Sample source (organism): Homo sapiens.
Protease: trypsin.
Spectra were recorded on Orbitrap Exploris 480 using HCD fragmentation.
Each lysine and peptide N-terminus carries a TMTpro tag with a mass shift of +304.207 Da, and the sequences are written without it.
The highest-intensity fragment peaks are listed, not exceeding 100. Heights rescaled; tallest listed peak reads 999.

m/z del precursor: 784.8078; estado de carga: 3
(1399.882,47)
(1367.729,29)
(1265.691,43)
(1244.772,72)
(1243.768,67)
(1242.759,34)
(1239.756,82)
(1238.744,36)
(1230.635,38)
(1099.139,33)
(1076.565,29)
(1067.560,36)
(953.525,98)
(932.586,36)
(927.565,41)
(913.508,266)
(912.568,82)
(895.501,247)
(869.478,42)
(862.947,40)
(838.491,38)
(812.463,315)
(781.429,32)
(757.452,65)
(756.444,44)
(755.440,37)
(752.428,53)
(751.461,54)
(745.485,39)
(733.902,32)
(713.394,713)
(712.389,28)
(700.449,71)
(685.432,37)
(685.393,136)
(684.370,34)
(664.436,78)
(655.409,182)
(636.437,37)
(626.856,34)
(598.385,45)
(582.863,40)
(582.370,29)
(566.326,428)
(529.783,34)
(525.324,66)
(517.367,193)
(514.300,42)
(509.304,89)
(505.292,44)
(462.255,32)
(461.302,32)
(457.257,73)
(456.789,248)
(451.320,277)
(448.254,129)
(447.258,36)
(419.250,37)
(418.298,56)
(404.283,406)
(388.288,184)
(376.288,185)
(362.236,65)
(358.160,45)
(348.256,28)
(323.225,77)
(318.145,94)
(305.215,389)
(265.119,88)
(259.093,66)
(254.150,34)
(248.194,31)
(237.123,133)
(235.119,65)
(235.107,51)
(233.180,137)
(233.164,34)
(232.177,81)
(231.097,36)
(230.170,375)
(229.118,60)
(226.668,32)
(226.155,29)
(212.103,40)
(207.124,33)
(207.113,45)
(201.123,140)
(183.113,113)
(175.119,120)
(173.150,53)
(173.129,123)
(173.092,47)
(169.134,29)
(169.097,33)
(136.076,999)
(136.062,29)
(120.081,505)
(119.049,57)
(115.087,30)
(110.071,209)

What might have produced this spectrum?
VLFSSN(+0.98)GGVVKGFK
Reliability: firm, 99%
Close rivals: none

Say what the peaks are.
451.320 -> y1, 598.385 -> y2, 655.409 -> y3, 1399.882 -> y8, 700.449 -> y8 2+, 404.283 -> b1, 517.367 -> b2, 664.436 -> b3, 751.461 -> b4, 838.491 -> b5, 953.525 -> b6, 1067.560 -> b8, 1265.691 -> b10, 376.288 -> a1, 636.437 -> a3, 120.081 -> imm(F), 305.215 -> whole tag